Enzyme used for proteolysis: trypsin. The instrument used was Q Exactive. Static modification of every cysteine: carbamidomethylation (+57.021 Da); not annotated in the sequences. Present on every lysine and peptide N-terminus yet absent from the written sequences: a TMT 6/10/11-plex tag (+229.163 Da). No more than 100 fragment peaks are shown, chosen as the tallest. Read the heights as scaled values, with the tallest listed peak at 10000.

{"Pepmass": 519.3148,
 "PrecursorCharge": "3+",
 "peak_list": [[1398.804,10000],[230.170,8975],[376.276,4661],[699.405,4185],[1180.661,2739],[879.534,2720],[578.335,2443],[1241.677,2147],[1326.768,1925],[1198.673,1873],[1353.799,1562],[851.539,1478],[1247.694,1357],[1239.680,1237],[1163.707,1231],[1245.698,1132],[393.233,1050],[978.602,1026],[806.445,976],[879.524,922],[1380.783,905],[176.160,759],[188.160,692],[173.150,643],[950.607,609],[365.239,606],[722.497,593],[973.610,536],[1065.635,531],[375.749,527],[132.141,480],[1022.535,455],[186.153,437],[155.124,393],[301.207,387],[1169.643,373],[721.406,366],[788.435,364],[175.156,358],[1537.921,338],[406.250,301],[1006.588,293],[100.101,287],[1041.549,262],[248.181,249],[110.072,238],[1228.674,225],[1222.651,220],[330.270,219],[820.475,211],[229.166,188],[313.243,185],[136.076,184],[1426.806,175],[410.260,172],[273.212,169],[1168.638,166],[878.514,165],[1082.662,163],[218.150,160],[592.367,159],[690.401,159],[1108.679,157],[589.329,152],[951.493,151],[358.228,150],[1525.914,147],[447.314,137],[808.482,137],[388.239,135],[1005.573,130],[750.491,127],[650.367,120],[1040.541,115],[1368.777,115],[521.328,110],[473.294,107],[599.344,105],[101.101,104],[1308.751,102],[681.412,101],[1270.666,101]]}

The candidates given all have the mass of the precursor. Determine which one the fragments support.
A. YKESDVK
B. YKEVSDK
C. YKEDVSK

Best fit: B

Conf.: confident
What each peak is: y1 (376.276), y3 (578.335), y5 (806.445), y6 (1163.707), b1 (393.233), b2 (750.491), b2++ (375.749), b3 (879.534), b4 (978.602), b5 (1065.635), b6 (1180.661), y2-H2O (473.294), y5-H2O (788.435), a1 (365.239), a2 (722.497), a3 (851.539), a4 (950.607), immonium Y (136.076), cleaved tag (230.170)